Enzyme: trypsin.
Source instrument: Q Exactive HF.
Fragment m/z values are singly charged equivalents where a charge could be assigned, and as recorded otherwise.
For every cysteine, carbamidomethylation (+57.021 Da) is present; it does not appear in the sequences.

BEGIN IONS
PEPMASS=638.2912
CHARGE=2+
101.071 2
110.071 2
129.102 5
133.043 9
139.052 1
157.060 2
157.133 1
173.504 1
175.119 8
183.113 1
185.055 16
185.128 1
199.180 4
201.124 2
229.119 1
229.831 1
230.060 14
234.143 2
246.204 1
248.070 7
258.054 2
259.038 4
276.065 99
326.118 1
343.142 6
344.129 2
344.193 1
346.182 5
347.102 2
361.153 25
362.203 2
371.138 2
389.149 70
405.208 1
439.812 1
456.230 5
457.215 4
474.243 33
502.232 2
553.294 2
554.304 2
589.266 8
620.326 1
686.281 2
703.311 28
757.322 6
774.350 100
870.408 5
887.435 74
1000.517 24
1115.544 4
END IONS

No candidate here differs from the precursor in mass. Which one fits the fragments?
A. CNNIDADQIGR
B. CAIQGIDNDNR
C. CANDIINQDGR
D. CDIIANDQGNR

D: CDIIANDQGNR.

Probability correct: 99%
What each peak is: [(101.071, "imm. Q"), (133.043, "a1"), (157.133, "internal-IA-CO"), (175.119, "y1"), (185.128, "internal-IA"), (201.124, "internal-DI-CO"), (229.119, "internal-DI"), (248.070, "a2"), (258.054, "b2-H2O"), (276.065, "b2"), (346.182, "y3"), (361.153, "a3"), (371.138, "b3-H2O"), (389.149, "b3"), (456.230, "y4-H2O"), (457.215, "y4-NH3"), (474.243, "y4"), (502.232, "b4"), (589.266, "y5"), (686.281, "y6-NH3"), (703.311, "y6"), (757.322, "y7-NH3"), (774.350, "y7"), (870.408, "y8-NH3"), (887.435, "y8"), (1000.517, "y9"), (1115.544, "y10")]